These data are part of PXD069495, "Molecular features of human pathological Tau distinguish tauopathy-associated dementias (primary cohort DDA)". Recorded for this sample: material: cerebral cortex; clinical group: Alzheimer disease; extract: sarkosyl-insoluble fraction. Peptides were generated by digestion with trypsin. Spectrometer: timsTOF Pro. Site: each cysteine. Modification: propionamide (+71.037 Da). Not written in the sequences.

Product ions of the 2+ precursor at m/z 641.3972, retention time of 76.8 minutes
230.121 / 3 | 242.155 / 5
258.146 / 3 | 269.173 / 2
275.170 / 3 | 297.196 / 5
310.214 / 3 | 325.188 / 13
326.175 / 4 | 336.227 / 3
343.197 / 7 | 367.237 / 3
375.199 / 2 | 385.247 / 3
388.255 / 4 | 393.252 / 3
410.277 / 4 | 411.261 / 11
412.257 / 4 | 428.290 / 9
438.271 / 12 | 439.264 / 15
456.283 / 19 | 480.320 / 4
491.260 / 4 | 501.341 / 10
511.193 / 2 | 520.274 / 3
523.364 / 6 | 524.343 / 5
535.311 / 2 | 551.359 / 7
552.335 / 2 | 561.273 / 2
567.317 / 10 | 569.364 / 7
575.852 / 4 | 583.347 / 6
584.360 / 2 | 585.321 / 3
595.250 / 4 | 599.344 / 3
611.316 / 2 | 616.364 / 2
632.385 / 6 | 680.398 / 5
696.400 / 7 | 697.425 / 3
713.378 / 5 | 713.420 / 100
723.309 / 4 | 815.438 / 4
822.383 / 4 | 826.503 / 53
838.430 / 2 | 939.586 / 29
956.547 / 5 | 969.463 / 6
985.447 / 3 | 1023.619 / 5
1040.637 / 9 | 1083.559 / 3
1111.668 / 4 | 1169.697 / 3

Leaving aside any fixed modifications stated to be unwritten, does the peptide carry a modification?
Modifications to report: none.

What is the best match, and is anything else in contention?
LGATLLPDLIQK - high

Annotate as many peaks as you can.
[(258.146, "y2-NH3"), (275.170, "y2"), (325.188, "b4-H2O"), (343.197, "b4"), (388.255, "y3"), (438.271, "b5-H2O"), (456.283, "b5"), (501.341, "y4"), (551.359, "b6-H2O"), (567.317, "internal PDLIQ"), (569.364, "b6"), (575.852, "y11-H2O++"), (599.344, "y5-NH3"), (616.364, "y5"), (632.385, "prec-H2O++"), (696.400, "y6-NH3"), (713.420, "y6"), (826.503, "y7"), (939.586, "y8"), (1023.619, "y9-NH3"), (1040.637, "y9"), (1111.668, "y10")]

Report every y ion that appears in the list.
y2, y3, y4, y5, y6, y7, y8, y9 and y10.

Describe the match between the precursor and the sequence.
With a calculated m/z of 641.3925, the error comes to +7.4 ppm.